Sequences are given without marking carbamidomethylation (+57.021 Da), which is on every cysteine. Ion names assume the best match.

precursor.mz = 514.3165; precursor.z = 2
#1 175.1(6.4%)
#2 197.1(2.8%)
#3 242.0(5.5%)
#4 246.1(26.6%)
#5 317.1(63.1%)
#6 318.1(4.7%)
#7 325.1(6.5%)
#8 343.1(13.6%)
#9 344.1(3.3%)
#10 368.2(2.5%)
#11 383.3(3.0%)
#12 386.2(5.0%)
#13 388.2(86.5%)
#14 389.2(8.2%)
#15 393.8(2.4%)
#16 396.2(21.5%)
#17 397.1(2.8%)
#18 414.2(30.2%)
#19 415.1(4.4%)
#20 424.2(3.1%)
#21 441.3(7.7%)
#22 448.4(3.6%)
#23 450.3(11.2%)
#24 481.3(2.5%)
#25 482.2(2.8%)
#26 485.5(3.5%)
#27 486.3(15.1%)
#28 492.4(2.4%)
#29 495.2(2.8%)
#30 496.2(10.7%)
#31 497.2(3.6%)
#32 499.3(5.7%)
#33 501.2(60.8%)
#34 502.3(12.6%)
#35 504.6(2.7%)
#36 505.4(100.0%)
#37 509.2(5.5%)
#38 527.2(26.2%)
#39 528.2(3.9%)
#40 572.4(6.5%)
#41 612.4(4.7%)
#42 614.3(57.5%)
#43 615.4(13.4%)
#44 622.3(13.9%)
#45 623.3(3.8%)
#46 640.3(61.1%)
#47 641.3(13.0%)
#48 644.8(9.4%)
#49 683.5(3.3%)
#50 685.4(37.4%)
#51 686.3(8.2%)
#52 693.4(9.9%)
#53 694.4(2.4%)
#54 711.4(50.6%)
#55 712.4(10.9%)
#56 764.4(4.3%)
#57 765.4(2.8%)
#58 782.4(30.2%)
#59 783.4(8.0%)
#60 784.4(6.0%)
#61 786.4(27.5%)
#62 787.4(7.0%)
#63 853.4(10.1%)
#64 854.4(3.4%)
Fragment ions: y1 +R at 175.1, y2 +A at 246.1, y3 +A at 317.1, y4 +A at 388.2, y5 +L at 501.2, y6 +L at 614.3, b4 at 414.2, b5 +L at 527.2, b6 +L at 640.3, b7 +A at 711.4, b8 +A at 782.4, b9 +A at 853.4, b2-H2O at 197.1, b4-H2O at 396.2, b5-H2O at 509.2, b6-H2O at 622.3, b7-H2O at 693.4, b8-H2O at 764.4, a4 at 386.2, a5 at 499.3, a6 at 612.4, parent-H2O++ at 505.4, y4 M+1 at 389.2, b4 M+1 at 415.1, y5 M+1 at 502.3, b5 M+1 at 528.2, y6 M+1 at 615.4, b6 M+1 at 641.3, b7 M+1 at 712.4, b8 M+1 at 783.4, b9 M+1 at 854.4
Peptide call: LTAQLLAAAR
Confidence: 0.40
Other candidates: LTALQLAAAR (prob. 0.35)
The peaks leave doubt about the order of one residue pair.
Measured neutral mass: 1026.618 Da

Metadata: The sample: run type: standard; material: synthetic tryptic peptide pool. Which instrument and fragmentation? Orbitrap Fusion ETD and CID. Low-resolution MS/MS; allow 0.5 m/z on fragment masses. Source: synthetic peptides.